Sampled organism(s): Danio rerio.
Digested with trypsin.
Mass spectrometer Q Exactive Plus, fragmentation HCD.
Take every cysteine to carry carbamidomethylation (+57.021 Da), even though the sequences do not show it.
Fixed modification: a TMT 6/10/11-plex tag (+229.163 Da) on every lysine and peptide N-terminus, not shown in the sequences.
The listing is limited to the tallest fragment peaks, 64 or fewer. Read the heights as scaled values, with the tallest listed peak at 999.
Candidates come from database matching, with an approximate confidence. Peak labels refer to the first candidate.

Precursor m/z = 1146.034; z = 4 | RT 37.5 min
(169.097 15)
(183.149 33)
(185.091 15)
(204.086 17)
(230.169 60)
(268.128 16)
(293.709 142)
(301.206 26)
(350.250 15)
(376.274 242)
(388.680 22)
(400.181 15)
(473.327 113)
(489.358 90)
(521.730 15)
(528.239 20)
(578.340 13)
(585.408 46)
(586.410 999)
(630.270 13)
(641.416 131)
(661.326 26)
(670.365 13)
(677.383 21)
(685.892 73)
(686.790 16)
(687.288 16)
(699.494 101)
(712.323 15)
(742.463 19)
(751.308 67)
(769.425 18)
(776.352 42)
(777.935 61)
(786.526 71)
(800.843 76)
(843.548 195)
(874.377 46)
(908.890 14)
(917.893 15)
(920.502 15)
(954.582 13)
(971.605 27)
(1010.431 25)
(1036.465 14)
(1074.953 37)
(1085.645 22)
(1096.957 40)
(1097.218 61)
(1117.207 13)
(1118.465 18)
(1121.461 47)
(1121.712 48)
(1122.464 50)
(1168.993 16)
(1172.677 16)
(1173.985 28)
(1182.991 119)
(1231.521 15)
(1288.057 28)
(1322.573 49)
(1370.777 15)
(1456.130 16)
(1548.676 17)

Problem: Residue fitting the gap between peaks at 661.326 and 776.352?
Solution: The spacing comes out at 115.026. That corresponds to aspartate (D), residue mass 115.027.

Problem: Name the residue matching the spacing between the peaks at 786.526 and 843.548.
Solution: The gap is 57.022, which matches glycine (G), residue mass 57.021.

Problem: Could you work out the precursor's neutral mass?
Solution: Neutral mass: 4580.107 Da; formula: (m/z − 1.00728) × 4.

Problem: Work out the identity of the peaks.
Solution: 376.274 is y1, 489.358 is y2, 586.410 is y3, 293.709 is y3(2+), 699.494 is y4, 350.250 is y4(2+), 786.526 is y5, 843.548 is y6, 971.605 is y7, 1085.645 is y8, 1172.677 is y9, 1370.777 is y11, 685.892 is y11(2+), 777.935 is y13(2+), 920.502 is y16(2+), 661.326 is b3, 776.352 is b4, 388.680 is b4(2+), 521.730 is b6(2+), 686.790 is b9(2+), 751.308 is b10(2+), 800.843 is b11(2+), 874.377 is b12(2+), 917.893 is b13(2+), 1010.431 is b15(2+), 1074.953 is b16(2+), 1118.465 is b17(2+), 1182.991 is b18(2+), 1231.521 is b19(2+), 1288.057 is b20(2+), 954.582 is y7-NH3, 677.383 is y11-NH3(2+), 769.425 is y13-NH3(2+), 908.890 is b13-H2O(2+), 1173.985 is b18-H2O(2+), 1322.573 is b21-H3PO4(2+), 185.091 is int. SP, 400.181 is int. PTSN, 528.239 is int. PTSNQ, 230.169 is whole tag, 687.288 is b9(2+) isotope

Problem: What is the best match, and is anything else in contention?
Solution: CRDDEHSENEVFSGQESEPIS(ph)PTSPSPTSNQGSLPLK, strong or CRDDEHSENEVFSGQESEPISPTS(ph)PSPTSNQGSLPLK, very weak
The site of the modification is ambiguous.

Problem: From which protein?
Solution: Eukaryotic translation initiation factor 4B (eif4bb, F1Q8G3), residues 441 to 477.

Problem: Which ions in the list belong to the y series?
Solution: y1, y2, y3, y4, y5, y6, y7, y8, y9, y11, y13 and y16.

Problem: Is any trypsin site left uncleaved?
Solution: 1 in total, after R2.